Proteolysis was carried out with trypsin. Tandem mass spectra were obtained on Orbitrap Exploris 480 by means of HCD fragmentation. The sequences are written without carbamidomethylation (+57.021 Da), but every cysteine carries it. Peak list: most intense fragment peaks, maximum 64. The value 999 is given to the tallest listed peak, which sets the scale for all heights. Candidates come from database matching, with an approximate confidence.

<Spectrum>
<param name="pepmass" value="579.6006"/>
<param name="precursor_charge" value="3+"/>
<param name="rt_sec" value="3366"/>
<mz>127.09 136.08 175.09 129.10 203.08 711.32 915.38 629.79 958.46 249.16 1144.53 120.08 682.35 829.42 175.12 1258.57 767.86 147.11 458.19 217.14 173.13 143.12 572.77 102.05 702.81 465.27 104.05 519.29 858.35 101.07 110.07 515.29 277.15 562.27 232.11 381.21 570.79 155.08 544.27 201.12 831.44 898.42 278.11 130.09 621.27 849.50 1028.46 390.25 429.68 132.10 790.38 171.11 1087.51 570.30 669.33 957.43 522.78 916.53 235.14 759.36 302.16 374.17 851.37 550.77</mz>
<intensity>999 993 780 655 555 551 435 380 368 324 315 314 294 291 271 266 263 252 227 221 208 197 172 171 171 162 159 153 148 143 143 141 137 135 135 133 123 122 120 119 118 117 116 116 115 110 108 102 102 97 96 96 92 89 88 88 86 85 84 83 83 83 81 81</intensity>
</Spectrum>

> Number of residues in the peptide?
Length: 14 residues.

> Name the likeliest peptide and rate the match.
AMIYNGEEFYESKR (very high, 99%)

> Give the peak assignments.
102.05 (immonium E); 104.05 (immonium M); 120.08 (immonium F); 136.08 (immonium Y); 175.09 (a2); 175.12 (y1); 203.08 (b2); 249.16 (int(IY-CO)); 277.15 (int(IY)); 278.11 (int(YN)); 390.25 (y3); 519.29 (y4); 572.77 (y9 2+); 621.27 (y10-NH3 2+); 629.79 (y10 2+); 682.35 (y5); 702.81 (y11-NH3 2+); 711.32 (y11 2+); 767.86 (y12 2+); 829.42 (y6); 958.46 (y7); 1087.51 (y8); 1144.53 (y9); 1258.57 (y10)

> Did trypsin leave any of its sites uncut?
The enzyme failed to cut after K13, giving a count of 1.

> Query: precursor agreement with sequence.
The theoretical value, m/z 579.6031, yields a relative error of -4.4 ppm.

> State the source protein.
Kinase, PfkB family (HMPREF2531_02804, A0A139LAQ8, Bacteroides intestinalis), residues 255 to 268; number of other genes with the same peptide: 2.